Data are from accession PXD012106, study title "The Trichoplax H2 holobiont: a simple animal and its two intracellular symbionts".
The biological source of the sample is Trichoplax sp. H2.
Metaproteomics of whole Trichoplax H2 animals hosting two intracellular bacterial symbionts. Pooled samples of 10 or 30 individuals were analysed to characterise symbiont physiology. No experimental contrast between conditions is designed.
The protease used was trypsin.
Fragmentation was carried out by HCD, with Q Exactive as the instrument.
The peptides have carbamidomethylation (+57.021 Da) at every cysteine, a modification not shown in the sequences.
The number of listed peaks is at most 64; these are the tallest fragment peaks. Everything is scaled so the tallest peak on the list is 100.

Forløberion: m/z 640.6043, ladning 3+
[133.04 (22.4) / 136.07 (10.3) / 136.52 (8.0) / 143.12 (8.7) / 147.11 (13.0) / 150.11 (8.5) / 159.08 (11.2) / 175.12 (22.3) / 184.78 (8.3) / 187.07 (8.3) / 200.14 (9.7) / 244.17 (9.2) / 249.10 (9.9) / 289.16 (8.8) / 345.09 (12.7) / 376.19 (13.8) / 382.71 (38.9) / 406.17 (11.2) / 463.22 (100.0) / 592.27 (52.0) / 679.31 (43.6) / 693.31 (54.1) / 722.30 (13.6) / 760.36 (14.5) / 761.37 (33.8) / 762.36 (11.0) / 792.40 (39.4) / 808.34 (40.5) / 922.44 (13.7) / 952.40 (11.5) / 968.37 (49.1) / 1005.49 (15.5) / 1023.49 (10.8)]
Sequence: ADLQHNICCDTESSNR
Confidence in the match: confident
Runners-up: none
Molecular formula: C73H118N26O31S2
Explained intensity: 63%
Source protein: Inositol hexakisphosphate and diphosphoinositol-pentakisphosphate kinase (TRIADDRAFT_19973, B3RHZ6)
Position in protein: 755-770
Observed mass: 1918.791 Da
Peak labels: 133.04: imm. C(cam); 159.08: a2; 175.12: y1; 187.07: b2; 289.16: y2; 376.19: y3; 463.22: y4; 592.27: y5; 679.31: b6; 693.31: y6; 792.40: b7; 808.34: y7; 968.37: y8